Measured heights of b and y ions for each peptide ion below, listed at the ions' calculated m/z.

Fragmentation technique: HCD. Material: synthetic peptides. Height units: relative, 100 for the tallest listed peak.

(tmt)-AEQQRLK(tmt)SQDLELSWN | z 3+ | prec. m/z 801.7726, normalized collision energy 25
133.061 16 y1
301.207 5 b1
319.140 35 y2
406.172 11 y3
421.738 5 b5²⁺
430.250 8 b2
519.256 6 y4
656.909 6 b7²⁺
700.425 5 b8²⁺
761.383 16 y6
821.967 100 b10²⁺
923.505 3 y13²⁺
943.031 33 b12²⁺
987.534 5 y14²⁺
999.573 33 b13²⁺
1043.089 54 b14²⁺
1136.129 3 b15²⁺

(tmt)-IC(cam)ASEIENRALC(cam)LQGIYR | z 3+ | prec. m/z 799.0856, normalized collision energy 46
175.119 100 y1
338.182 22 y2
343.254 53 b1
451.266 4 y3
503.285 46 b2
508.288 20 y4
574.322 30 b3
636.346 12 y5
651.837 9 b9²⁺
661.354 35 b4
682.367 9 y11²⁺
687.356 6 b10²⁺
743.898 6 b11²⁺
749.430 16 y6
790.397 75 b5
823.913 4 b12²⁺
903.481 14 b6
909.461 19 y7
1022.545 13 y8
1032.523 12 b7
1093.582 13 y9

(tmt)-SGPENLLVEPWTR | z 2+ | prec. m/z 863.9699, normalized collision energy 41
175.119 43 y1
276.167 10 y2
317.202 29 b1
374.224 23 b2
462.246 4 y3
471.276 3 b3
559.299 100 y4
600.319 20 b4
688.341 7 y5
714.362 62 b5
787.410 8 y6
827.446 46 b6
900.494 9 y7
940.530 29 b7
1013.578 6 y8
1039.599 10 b8
1127.621 7 y9
1168.641 7 b9
1256.663 1 y10
1353.716 4 y11
1410.738 6 y12